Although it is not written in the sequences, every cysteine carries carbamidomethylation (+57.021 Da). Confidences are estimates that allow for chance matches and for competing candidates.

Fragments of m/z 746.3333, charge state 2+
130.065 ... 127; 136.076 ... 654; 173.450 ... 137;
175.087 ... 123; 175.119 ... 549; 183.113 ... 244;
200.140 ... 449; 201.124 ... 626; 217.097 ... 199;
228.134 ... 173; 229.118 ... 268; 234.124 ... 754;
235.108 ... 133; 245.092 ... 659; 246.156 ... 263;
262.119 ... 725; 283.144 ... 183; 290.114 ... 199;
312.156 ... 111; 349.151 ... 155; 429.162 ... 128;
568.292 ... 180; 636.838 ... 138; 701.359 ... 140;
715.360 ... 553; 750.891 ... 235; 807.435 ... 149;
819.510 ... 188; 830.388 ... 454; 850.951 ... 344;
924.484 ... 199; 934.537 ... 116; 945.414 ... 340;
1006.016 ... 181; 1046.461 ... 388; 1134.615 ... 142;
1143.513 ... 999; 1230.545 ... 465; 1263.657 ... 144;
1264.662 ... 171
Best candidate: NFSPTDDFYMVR (very high, 99%)
Mods: none
Elemental formula: C67H94N16O21S
Theoretical neutral mass: 1490.6500 Da
Precursor mass error: +1.4 ppm
Backbone bonds with an ion: 8 of 11
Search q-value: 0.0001
Neutral mass: 1490.652 Da
Order taken from the database: N1-F2, Y9-V11
Assigned peaks:
1143.513 → y(9)
234.124 → a(2)
262.119 → b(2)
245.092 → b(2)-NH3
136.076 → immonium Y
715.360 → y(5)
175.119 → y(1)
1230.545 → y(10)
830.388 → y(6)
1046.461 → y(8)
945.414 → y(7)
217.097 → FS-H2O internal
568.292 → y(4)
349.151 → b(3)
235.108 → FS internal
429.162 → PTDD internal

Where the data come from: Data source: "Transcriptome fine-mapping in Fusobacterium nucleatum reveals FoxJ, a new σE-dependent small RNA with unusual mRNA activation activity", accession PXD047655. The sample was taken from Fusobacterium nucleatum subsp. nucleatum ATCC 23726. Proteins were subjected to digestion with trypsin. Peptides were fragmented with HCD and the spectra were recorded on Orbitrap Fusion.